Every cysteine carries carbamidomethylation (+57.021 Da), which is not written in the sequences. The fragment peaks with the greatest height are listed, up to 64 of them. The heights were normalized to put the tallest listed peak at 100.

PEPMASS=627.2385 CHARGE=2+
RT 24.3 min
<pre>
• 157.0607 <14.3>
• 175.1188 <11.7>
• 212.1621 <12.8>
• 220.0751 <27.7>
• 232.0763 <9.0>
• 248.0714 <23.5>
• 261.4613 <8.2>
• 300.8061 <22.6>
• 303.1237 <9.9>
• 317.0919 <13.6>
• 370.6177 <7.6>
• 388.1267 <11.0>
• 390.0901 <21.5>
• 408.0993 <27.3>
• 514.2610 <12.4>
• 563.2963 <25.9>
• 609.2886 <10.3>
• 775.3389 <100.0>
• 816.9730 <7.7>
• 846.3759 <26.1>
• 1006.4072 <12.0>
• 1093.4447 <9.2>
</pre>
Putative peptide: CSCAPDGCQAK
Match confidence: 0.90
Runners-up: nothing close
Modifications: only the fixed ones | Calculated monoisotopic mass: 1252.4635 Da | Precursor error: -0.8 ppm | Cleavages seen: 4 of 10 | Protein's organism: Rattus norvegicus
Ion assignments:
220.08 a2
232.08 internal CA
248.07 b2
390.09 b3-H2O
408.10 b3
775.34 y7
846.38 y8
1006.41 y9
1093.44 y10

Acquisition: Organism of origin: Rattus norvegicus. Sample conditions: strain: Sprague-Dawley; material: liver; treatment: none (standard diet alone); dose: 0 mg/kg body weight; medium: standard diet; time: 12 weeks. Proteolysis: trypsin. MS/MS on Q Exactive, fragmentation by HCD.